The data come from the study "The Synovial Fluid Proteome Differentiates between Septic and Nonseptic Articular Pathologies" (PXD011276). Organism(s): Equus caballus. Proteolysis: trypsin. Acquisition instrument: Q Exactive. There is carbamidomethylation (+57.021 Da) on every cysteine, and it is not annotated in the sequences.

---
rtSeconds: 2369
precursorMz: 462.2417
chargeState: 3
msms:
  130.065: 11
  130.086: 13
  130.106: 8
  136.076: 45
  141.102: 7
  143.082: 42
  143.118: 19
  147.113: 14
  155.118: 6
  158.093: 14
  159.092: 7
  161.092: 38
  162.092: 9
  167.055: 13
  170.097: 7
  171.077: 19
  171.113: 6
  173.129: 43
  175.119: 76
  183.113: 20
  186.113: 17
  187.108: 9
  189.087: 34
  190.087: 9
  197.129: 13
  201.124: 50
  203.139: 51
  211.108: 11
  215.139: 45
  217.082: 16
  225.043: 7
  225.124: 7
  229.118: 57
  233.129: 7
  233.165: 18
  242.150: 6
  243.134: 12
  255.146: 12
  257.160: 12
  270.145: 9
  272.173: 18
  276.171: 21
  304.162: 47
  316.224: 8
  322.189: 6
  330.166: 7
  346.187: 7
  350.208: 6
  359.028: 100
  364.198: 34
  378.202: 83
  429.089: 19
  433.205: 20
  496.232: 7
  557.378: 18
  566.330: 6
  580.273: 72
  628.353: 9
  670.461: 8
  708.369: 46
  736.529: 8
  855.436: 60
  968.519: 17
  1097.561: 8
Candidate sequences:
- STVEIFKFEER [0.99]
Modified residues: none
Monoisotopic mass: 1383.7034 Da
Precursor mass error: -0.1 ppm
Intensity explained: 32%
From protein: Paraoxonase (PON3, A0A9L0RNJ9)
Species: Equus caballus
Order taken from the database: S1-T2
Assigned peaks:
ion	m/z
y1	175.12
y2	304.16
y3	433.21
y4	580.27
y5	708.37
y6	855.44
y7	968.52
y8	1097.56
b2	189.09
y1-NH3	158.09
b2-H2O	171.08
b3-H2O	270.15
a2	161.09
internal TVE	330.17